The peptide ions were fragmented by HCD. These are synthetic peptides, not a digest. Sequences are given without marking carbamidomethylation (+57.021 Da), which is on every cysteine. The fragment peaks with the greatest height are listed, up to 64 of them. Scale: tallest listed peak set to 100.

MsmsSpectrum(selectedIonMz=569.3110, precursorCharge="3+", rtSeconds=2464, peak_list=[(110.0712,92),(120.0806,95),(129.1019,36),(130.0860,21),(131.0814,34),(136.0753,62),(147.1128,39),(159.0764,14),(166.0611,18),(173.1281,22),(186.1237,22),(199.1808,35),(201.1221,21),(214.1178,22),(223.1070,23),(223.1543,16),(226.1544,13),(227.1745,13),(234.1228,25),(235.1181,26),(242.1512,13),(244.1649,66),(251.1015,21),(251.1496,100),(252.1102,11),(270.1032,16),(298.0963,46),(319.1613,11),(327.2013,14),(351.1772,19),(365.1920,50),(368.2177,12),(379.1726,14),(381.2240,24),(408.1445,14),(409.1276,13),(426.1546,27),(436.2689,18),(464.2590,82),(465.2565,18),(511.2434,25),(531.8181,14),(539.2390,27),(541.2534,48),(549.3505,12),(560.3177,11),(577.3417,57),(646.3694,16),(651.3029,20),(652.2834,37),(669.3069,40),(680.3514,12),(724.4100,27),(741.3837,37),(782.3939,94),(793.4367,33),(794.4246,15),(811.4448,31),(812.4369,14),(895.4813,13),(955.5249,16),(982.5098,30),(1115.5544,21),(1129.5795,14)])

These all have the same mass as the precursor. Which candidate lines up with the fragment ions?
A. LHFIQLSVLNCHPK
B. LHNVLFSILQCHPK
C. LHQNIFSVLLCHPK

Answer: B (LHNVLFSILQCHPK). b and y ions matched: 5 for A, 15 for B and 5 for C.

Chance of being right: 99%
Annotated peaks: y(1) (147.1128), y(2) (244.1649), y(3) (381.2240), y(4) (541.2534), y(5) (669.3069), y(6) (782.3939), y(7) (895.4813), y(8) (982.5098), y(9) (1129.5795), b(2) (251.1496), b(3) (365.1920), b(4) (464.2590), b(5) (577.3417), b(6) (724.4100), b(7) (811.4448), y(1)-H2O (129.1019), y(1)-NH3 (130.0860), y(2)-H2O (226.1544), y(5)-NH3 (652.2834), b(5)-NH3 (560.3177), b(7)-H2O (793.4367), b(7)-NH3 (794.4246), a(2) (223.1543), a(4) (436.2689), a(5) (549.3505), internal SI-CO (173.1281), internal NV-CO (186.1237), internal IL-CO (199.1808), internal SI (201.1221), internal NV (214.1178), internal IL (227.1745), internal HP (235.1181), internal LQ (242.1512), internal HN (252.1102), internal CH-CO (270.1032), internal CH (298.0963), internal NVL (327.2013), internal HNV (351.1772), internal QCH (426.1546), internal LQCH (539.2390), Imm-H (110.0712), Imm-F (120.0806)